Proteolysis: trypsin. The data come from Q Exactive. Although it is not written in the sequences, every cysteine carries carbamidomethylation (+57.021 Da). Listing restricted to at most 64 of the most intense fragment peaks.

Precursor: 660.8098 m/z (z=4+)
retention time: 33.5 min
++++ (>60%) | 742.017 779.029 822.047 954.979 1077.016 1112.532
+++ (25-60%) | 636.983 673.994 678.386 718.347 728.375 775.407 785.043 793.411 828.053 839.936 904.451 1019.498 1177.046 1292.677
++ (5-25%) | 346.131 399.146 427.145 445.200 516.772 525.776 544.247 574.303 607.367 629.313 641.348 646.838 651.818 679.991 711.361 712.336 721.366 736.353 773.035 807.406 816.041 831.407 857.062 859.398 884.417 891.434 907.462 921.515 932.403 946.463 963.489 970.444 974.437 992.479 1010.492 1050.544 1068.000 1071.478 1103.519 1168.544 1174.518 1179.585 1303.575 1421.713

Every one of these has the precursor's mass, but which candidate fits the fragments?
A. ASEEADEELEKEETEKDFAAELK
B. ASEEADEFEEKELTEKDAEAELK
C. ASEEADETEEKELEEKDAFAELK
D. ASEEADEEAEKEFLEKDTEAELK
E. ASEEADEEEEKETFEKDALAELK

Pick C, ASEEADETEEKELEEKDAFAELK. b and y ions that find a matching peak: 17 for A, 13 for B, 25 for C, 12 for D and 12 for E.

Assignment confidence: confident, 99%
Marked peaks:
* 399.146 = b4-H2O
* 516.772 = y9-H2O^2
* 525.776 = y9^2
* 636.983 = y16^3
* 646.838 = y11^2
* 678.386 = y6
* 679.991 = y17^3
* 711.361 = y12^2
* 718.347 = y18^3
* 742.017 = y19^3
* 775.407 = y13^2
* 785.043 = y20^3
* 793.411 = y7
* 828.053 = y21^3
* 831.407 = y14-NH3^2
* 839.936 = y14^2
* 857.062 = y22^3
* 904.451 = y15^2
* 921.515 = y8
* 946.463 = y16-NH3^2
* 954.979 = y16^2
* 1010.492 = y17-H2O^2
* 1019.498 = y17^2
* 1050.544 = y9
* 1068.000 = y18-H2O^2
* 1077.016 = y18^2
* 1103.519 = y19-H2O^2
* 1112.532 = y19^2
* 1168.544 = y20-NH3^2
* 1177.046 = y20^2
* 1179.585 = y10
* 1292.677 = y11
* 1421.713 = y12